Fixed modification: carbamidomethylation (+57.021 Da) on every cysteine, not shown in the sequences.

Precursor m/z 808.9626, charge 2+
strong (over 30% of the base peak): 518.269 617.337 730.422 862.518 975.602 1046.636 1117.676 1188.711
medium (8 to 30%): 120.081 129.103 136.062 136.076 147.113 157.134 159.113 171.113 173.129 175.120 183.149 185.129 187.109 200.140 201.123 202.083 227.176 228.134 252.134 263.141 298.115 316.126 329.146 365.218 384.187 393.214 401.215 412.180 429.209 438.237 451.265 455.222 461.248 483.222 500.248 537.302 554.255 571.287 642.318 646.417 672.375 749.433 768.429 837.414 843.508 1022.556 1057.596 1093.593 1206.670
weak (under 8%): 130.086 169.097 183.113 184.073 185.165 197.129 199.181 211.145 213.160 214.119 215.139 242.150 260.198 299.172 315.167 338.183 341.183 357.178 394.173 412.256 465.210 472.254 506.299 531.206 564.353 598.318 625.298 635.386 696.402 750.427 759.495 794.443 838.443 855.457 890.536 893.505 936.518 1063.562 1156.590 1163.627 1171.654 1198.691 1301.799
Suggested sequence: GGSNIAAAIINAILYR (near certain)
Mods: none | Calculated mass: 1615.9046 Da | Precursor error: +3.7 ppm | Explained intensity: 44% | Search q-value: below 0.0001 | Protein match: Cobalt-precorrin-8 methylmutase (GPY51_10580, A0A6L9JS48) | Protein positions: 190-205 | Taxon: Photorhabdus laumondii | Measured neutral mass: 1615.911 Da | Order not shown by the fragments: G1-S3
Fragment annotation: y1 +R 175.120; y2 +Y 338.183; y3 +L 451.265; y4 +I 564.353; y5 +A 635.386; y6 +N 749.433; y7 +I 862.518; y8 +I 975.602; y9 +A 1046.636; y10 +A 1117.676; y11 +A 1188.711; y12 +I 1301.799; b3 +GGS 202.083; b4 +N 316.126; b5 +I 429.209; b6 +A 500.248; b7 +A 571.287; b8 +A 642.318; b3-H2O 184.073; b4-H2O 298.115; b5-NH3 412.180; b6-NH3 483.222; b7-NH3 554.255; b8-NH3 625.298; a5 401.215; a6 472.254; internal AAA 214.119; internal NIA 299.172; internal SNI 315.167; internal AIIN 412.256; imm Y 136.076; y6 13C 750.427

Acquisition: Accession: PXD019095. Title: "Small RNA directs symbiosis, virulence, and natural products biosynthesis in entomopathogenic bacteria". Species of origin: Photorhabdus laumondii. Proteolysis: trypsin. Instrument | Q Exactive.